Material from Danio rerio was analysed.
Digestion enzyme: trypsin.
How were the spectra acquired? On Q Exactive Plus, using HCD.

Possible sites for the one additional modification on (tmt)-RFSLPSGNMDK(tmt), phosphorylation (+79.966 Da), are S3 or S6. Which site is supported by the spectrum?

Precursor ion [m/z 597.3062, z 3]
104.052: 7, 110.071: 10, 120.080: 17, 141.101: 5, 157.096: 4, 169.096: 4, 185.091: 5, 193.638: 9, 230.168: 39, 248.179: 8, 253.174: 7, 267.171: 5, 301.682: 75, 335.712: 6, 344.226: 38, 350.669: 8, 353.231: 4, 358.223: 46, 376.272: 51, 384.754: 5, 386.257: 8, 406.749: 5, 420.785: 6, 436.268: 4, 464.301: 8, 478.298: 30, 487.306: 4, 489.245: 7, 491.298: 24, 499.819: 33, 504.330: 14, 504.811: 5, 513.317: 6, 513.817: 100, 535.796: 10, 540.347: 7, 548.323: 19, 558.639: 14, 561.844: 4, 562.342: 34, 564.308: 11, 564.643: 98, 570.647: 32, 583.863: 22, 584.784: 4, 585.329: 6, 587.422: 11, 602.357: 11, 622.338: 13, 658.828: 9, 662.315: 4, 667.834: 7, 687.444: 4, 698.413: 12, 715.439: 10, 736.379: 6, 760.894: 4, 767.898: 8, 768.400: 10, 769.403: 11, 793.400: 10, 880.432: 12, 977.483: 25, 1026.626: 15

The modification must be on S3, not on S6, to fit b3++ at 350.669, y6 at 880.432 and y7 at 977.483. The modification resides on S3; written in full, (tmt)-RFS(ph)LPSGNMDK(tmt).

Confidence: very high
Peaks accounted for:
precursor-H3PO4+++ 564.643
b3-H3PO4++ 301.682
y1 376.272
b4-H3PO4++ 358.223
tag ion 230.168
y7 977.483
y2 491.298
F immonium 120.080
y3 622.338
y6 880.432
b3-H3PO4 602.357
y5 793.400
b4-H3PO4 715.439
b8-H3PO4++ 535.796
b1++ 193.638
b10-H3PO4++ 658.828
b3++ 350.669
y7++ 489.245
M immonium 104.052
y4 736.379
b2++ 267.171
internal-PS 185.091
b5-H3PO4++ 406.749
b8++ 584.784
internal-PS-CO 157.096